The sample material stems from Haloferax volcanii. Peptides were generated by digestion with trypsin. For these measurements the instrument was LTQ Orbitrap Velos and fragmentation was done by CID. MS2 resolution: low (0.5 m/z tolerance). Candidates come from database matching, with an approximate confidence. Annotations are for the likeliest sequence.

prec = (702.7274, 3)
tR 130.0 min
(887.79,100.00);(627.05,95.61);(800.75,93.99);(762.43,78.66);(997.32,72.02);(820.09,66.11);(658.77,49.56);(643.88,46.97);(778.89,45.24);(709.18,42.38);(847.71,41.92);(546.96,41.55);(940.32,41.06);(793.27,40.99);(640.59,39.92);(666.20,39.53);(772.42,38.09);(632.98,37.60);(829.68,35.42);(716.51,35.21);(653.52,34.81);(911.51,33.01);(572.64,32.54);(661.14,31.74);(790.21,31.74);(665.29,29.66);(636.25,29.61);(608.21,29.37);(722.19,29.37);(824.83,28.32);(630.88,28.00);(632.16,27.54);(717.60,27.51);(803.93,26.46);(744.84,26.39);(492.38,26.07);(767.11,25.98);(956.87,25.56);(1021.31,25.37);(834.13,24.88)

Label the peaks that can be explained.
572.64 = y5 | 887.79 = y8 | 790.21 = y15^2 | 847.71 = y16^2 | 627.05 = y18^3 | 997.32 = y19^2

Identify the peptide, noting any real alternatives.
LDALDHIGADVVDTVAIIKK, probability 90%

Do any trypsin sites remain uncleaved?
Number missed: 1, directly after K19.

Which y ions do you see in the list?
y5, y8, y15, y16, y18 and y19.